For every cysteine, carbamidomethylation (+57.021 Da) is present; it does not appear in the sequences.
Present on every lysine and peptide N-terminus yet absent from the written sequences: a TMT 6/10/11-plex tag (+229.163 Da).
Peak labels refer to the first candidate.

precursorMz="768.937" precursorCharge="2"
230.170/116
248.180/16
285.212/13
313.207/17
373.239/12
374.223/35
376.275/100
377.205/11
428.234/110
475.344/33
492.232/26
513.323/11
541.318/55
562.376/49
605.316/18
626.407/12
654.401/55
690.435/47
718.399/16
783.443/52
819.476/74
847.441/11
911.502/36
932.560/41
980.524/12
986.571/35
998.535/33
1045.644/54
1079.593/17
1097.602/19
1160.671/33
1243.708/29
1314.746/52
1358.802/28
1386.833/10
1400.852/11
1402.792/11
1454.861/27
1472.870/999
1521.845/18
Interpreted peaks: y1 +K at 376.275, y2 +V at 475.344, y3 +S at 562.376, y4 +Q at 690.435, y5 +E at 819.476, y6 +I at 932.560, y7 +L at 1045.644, y8 +D at 1160.671, b1 +M(ox) at 377.205, b2 +D at 492.232, b3 +L at 605.316, b4 +I at 718.399, b5 +E at 847.441, b2-64 at 428.234, b3-64 at 541.318, b4-64 at 654.401, b5-64 at 783.443, b6-64 at 911.502, b7-64 at 998.535, b8-64 at 1097.602, whole tag at 230.170
Proposed peptide: M(ox)DLIEQSVK
Reliability: 0.99
Modifications: oxidation on M1 | Elemental formula: C61[13C]8H119N13[15N]2O21S | Calculated mass: 1535.8635 Da | Species: Staphylococcus aureus | Measured neutral mass: 1535.859 Da | Order not fixed by the main ion series: none

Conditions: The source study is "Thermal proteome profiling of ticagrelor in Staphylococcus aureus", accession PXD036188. Material from Staphylococcus aureus was analysed. Recorded for this sample: tmt mix: ticagrelor doses and temperatures (2D thermal proteome profiling). Protease used: trypsin. These spectra were measured on Q Exactive.